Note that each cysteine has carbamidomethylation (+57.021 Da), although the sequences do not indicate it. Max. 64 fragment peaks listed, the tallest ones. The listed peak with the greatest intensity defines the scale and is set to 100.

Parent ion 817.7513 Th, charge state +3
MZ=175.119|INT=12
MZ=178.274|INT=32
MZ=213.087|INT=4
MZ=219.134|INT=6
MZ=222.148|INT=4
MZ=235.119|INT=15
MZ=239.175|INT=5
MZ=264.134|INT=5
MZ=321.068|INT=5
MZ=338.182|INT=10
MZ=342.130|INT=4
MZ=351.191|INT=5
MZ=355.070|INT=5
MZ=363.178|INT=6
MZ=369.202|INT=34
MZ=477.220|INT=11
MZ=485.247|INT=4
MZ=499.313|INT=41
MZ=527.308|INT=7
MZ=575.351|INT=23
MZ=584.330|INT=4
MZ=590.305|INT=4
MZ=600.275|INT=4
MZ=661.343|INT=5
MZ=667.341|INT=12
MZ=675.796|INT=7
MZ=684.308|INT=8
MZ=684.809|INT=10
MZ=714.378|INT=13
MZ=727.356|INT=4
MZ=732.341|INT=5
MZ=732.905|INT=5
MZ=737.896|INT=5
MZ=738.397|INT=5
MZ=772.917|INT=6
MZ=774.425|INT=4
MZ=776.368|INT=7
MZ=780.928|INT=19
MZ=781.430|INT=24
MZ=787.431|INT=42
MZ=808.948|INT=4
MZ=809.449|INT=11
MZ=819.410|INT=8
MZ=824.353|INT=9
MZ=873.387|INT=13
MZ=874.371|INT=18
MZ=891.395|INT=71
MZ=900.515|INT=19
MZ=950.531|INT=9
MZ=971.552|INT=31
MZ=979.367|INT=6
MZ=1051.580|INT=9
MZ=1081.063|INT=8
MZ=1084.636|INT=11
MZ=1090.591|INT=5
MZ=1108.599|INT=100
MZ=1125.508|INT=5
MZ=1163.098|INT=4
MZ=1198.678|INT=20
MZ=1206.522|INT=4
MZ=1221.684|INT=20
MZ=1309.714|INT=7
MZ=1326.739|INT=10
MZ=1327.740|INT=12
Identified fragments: 175.119 = y1; 575.351 = y5; 787.431 = y7; 900.515 = y8; 971.552 = y9; 1084.636 = y10; 1198.678 = y11; 1326.739 = y12; 780.928 = y14(2+); 776.368 = b6; 891.395 = b7; 1125.508 = b9; 684.308 = b11(2+); 1309.714 = y12-17; 873.387 = b7-18; 874.371 = b7-17; 675.796 = b11-17(2+); 732.341 = b12-17(2+); 264.134 = a2; 363.178 = internal PHQ; 477.220 = internal PHQN; 485.247 = internal DVNR; 590.305 = internal PHQNI; 661.343 = internal PHQNIA; 684.809 = b11(2+) iso1; 781.430 = y14(2+) iso1; 1327.740 = y12 iso1
Best candidate: QYDVNRDPHQNIALPDSLLSR (high)
Molecular formula: C105H167N33O35
Monoisotopic mass: 2450.2302 Da
Precursor mass error: +0.7 ppm
Share of listed intensity explained: 48%
Taxon: Saccharomyces cerevisiae
Peptide ends: one end was not made by the enzyme

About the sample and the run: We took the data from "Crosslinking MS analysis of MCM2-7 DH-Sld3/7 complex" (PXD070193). Taxon: Saccharomyces cerevisiae. The sample: run type: fraction series; material: purified MCM2-7 double hexamer-Sld3/Sld7 protein complex; treatment: BS3 crosslinking; dose: 5 mM BS3; extract: tryptic peptides, size exclusion enriched crosslinked peptides; fraction: SEC fraction 9. Digestion was done with trypsin. Recorded on Orbitrap Fusion Lumos.